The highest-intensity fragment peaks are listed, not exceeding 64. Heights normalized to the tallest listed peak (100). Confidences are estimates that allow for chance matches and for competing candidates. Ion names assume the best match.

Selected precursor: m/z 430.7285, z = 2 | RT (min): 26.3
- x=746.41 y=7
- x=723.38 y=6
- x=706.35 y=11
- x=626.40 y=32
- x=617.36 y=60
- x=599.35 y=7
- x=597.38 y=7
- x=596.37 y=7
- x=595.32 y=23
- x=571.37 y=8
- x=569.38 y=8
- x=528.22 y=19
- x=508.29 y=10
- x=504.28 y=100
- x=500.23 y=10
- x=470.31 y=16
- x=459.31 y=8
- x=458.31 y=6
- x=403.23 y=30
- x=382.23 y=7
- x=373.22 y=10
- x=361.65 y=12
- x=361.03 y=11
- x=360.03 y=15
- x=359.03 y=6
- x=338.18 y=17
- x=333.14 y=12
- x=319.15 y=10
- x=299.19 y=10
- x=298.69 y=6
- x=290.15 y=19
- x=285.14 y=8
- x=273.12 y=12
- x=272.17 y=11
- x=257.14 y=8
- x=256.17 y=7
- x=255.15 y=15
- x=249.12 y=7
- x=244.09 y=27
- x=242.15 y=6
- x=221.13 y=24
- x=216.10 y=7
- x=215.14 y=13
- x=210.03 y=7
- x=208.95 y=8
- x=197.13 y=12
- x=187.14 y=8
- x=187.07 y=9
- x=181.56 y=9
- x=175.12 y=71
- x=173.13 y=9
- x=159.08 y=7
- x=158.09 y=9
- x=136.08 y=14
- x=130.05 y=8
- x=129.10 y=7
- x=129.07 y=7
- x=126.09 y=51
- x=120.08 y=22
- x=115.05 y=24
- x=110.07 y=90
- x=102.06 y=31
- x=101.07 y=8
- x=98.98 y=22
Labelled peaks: 102.06 (immonium E), 115.05 (b2), 158.09 (y1-NH3), 175.12 (y1), 216.10 (a3), 244.09 (b3), 273.12 (y2-NH3), 290.15 (y2), 403.23 (y3), 504.28 (y4), 599.35 (y5-H2O), 617.36 (y5), 746.41 (y6)
Candidate sequences: {"GGELTLDR": "99%"}
Formula: C35H61N11O14
Calculated monoisotopic mass: 859.4399 Da
Precursor mass error: +2.9 ppm
Share of listed intensity explained: 37%
Cleavages seen: 6 of 7
Taxon: Saccharomyces cerevisiae
Order taken from the database: none

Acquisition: Derived from Saccharomyces cerevisiae. Conditions of this sample: material: cells; medium: medium lacking leucine and uracil. Proteins were proteolysed with trypsin. Fragment spectra were generated by HCD and measured on Orbitrap Eclipse.